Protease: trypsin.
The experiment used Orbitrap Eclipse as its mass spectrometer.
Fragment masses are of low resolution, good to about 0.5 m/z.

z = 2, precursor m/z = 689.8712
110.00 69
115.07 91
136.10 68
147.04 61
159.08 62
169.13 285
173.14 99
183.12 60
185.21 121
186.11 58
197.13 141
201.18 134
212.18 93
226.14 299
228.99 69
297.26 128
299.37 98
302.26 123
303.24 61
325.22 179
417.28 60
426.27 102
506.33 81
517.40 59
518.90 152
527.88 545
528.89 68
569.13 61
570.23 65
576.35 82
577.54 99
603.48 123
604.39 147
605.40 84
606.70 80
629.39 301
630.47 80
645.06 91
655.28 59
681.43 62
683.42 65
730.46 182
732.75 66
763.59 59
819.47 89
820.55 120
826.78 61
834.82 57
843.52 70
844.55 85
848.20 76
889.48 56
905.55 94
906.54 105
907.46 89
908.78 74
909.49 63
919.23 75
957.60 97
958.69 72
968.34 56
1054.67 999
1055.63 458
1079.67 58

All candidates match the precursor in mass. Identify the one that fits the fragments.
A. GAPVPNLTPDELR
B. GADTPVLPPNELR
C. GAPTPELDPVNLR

GAPVPNLTPDELR, choice A. In terms of matched b and y ions, the counts are 10 for A, 3 for B and 3 for C.

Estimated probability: 99%
Annotation:
y9: 1054.67
y9++: 527.88
y9 M+1: 1055.63
y5: 629.39
b3: 226.14
y6: 730.46
b4: 325.22
y9-H2O++: 518.90
a4: 297.26
y10++: 577.54
y8: 957.60
y5 M+1: 630.47
y8 M+1: 958.69
y7: 843.52
y3: 417.28